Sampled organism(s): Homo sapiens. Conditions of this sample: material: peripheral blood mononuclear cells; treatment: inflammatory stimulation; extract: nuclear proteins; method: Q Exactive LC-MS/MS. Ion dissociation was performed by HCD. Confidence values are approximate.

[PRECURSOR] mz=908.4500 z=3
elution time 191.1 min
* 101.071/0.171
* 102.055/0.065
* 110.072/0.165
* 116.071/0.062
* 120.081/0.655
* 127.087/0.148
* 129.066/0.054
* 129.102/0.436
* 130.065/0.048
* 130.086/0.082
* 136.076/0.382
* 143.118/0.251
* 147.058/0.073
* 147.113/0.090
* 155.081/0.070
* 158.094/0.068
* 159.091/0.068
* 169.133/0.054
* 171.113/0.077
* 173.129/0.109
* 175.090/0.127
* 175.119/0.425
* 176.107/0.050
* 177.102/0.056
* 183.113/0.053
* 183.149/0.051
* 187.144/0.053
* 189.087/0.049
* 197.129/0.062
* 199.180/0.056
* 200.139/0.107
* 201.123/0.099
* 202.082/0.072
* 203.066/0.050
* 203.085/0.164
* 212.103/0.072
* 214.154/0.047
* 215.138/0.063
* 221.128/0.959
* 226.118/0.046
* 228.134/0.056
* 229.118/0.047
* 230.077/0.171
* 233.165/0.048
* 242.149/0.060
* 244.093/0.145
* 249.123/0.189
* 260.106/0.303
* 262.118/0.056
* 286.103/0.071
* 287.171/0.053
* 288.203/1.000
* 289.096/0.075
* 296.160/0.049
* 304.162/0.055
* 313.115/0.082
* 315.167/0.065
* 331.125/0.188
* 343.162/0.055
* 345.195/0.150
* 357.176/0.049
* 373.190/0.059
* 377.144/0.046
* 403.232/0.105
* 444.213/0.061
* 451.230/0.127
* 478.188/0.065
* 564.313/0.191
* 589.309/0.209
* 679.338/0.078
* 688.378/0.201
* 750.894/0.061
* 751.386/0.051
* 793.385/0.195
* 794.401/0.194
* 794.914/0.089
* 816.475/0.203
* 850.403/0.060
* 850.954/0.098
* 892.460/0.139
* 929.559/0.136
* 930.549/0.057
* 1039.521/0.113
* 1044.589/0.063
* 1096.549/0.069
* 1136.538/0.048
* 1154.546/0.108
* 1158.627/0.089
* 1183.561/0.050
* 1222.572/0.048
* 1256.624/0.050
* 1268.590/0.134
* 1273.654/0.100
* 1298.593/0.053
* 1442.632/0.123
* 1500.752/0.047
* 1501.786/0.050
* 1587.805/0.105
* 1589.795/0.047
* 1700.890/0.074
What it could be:
* TFNDTSDQIISGGIDNDIKVWDLR at M+1 (90%)
Elemental formula: C118H184N32O42
Monoisotopic mass: 2721.3246 Da
Matched intensity: 57%
Protein: U5 small nuclear ribonucleoprotein 40 kDa protein (SNRNP40, Q96DI7)
Position in protein: 200-223
Observed mass: 2722.328 Da (M+1 peak)
Order not shown by the fragments: T1-F2, N3-D4, T5-I9, G12-I14
Peak labels: y2+ 288.203, a2+ 221.128, immonium F 120.081, y1+ 175.119, int(GI-CO) 143.118, y4+ 589.309, y6+ 816.475, y5+ 688.378, y14++ 794.401, b2+ 249.123, int(NDT) 331.125, immonium Q 101.071, int(ND) 230.077, int(DQ) 244.093, y7+ 929.559, int(IS-CO) 173.129, y3+ 403.232, y14+ 1587.805, y10+ 1273.654, int(IS) 201.123, y15++ 850.954, y9+ 1158.627, int(NDT-H2O) 313.115, int(GI) 171.113, y15+ 1700.890, int(SGG) 202.082, y1-NH3+ 158.094, immonium W 159.091, int(ISGG) 315.167, b4+ 478.188, y8+ 1044.589, y13++ 750.894, int(QI) 242.149, int(GGI) 228.134, int(FN) 262.118, int(IDN) 343.162, int(IS-H2O) 183.113, int(SD) 203.066, y10-NH3+ 1256.624, int(TS) 189.087, int(DQI) 357.176, b11+ 1222.572, y13+ 1500.752, int(QI-CO) 214.154, int(ID) 229.118, int(FND) 377.144